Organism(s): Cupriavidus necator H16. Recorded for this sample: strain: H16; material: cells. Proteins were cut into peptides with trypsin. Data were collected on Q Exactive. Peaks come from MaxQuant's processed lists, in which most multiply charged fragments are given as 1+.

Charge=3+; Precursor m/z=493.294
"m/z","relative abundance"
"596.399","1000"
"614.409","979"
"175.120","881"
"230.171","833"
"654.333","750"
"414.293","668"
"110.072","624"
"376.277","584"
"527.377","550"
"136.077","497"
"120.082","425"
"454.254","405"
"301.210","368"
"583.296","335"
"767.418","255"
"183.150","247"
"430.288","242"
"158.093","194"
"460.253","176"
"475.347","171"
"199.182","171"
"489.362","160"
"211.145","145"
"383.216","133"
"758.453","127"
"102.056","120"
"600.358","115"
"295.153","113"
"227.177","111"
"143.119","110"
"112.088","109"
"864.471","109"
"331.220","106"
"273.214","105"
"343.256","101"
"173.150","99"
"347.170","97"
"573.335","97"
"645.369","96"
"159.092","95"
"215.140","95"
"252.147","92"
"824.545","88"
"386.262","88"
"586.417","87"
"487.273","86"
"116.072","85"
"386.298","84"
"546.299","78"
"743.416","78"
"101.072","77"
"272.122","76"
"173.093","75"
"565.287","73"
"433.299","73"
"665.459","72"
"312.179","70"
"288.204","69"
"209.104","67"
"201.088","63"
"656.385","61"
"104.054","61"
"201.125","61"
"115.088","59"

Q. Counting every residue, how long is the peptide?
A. Length: 12 residues.

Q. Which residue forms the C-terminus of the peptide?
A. R, arginine.

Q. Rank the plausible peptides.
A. (tmt)-ALLSPLAEAAHR
Match confidence: high, 99%

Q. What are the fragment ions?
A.
102.056,E immonium
110.072,H immonium
112.088,R-NH3 immonium
158.093,y1-NH3
173.093,int AE-CO
175.120,y1
183.150,int PL-CO
199.182,int LL-CO
201.088,int AE
201.125,int LS
209.104,int AH
211.145,int PL
227.177,int LL
230.171,whole tag
273.214,a1
295.153,y2-NH3
301.210,b1
312.179,y2
383.216,y3
386.298,a2
414.293,b2
454.254,y4
527.377,b3
565.287,y5-H2O
583.296,y5
586.417,a4
596.399,b4-H2O
614.409,b4
654.333,y6
767.418,y7
824.545,b6
864.471,y8